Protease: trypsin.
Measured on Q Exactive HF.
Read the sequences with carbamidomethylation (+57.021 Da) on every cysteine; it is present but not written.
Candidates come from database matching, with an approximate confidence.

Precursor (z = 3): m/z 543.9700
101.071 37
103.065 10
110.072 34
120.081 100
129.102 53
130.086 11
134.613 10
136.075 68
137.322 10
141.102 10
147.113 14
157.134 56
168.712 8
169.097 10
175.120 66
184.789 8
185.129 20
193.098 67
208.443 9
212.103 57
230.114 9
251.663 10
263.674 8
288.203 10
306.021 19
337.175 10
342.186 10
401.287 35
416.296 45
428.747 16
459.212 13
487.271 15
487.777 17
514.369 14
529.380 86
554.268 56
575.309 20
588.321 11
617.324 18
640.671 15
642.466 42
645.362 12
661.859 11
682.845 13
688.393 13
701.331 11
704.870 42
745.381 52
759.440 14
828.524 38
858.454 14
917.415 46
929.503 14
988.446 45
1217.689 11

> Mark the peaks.
147.113: y1, 416.296: y3, 529.380: y4, 642.466: y5, 828.524: y7, 342.186: b3, 554.268: b5, 701.331: b6, 917.415: b8, 459.212: b8 2+, 988.446: b9, 129.102: y1-H2O, 130.086: y1-NH3, 101.071: immonium Q, 120.081: immonium F

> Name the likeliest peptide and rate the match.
{"GQRPDFTDAIILRK": "probable"}

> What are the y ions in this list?
y1, y3, y4, y5 and y7.

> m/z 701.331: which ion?
Peak m/z 701.331 -> b6: the first 6 residues (GQRPDF), charge 1+.